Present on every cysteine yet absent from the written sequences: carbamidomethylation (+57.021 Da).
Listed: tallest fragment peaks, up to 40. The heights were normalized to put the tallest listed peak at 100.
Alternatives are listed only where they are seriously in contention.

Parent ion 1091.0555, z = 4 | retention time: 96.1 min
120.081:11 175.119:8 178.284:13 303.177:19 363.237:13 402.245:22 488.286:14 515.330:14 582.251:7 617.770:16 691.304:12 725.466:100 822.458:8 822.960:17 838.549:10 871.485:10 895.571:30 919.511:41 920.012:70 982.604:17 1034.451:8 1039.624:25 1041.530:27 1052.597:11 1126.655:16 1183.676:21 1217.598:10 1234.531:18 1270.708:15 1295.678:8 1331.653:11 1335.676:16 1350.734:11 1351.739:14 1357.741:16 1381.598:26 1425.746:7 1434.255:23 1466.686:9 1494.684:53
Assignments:
immonium F 120.081
y(1) 175.119
y(2) 303.177
y(6) 2+ 363.237
y(3) 402.245
y(4) 515.330
b(9) 2+ 582.251
b(10) 2+ 617.770
b(11) 2+ 691.304
y(6) 725.466
y(7) 838.549
y(8) 895.571
y(9) 982.604
b(8) 1034.451
y(10) 1039.624
y(11) 1126.655
y(12) 1183.676
b(10) 1234.531
y(13) 1270.708
y(14) 1357.741
b(11) 1381.598
y(28)-NH3 2+ 1425.746
y(28) 2+ 1434.255
a(12) 1466.686
b(12) 1494.684
Call: YNRDLEQDEAFIPVGESLKDLIDQSQSSGSGSGLPLLVQR
Estimated probability: 90%
Elemental formula: C188H302N52O67
Theoretical neutral mass: 4360.1823 Da
Organism: Homo sapiens

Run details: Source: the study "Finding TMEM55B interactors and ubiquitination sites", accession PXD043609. The sample material stems from Homo sapiens. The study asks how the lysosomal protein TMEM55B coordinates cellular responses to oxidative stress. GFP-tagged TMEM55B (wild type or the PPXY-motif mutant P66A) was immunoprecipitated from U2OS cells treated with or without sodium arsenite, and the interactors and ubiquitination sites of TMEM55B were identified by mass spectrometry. Conditions of this sample: strain: U2OS; material: cells; genotype: overexpression of TMEM55B-GFP; extract: GFP immunoprecipitation, gel bands. Proteins were subjected to digestion with trypsin. Fragment spectra were generated by HCD and measured on Orbitrap Fusion Lumos.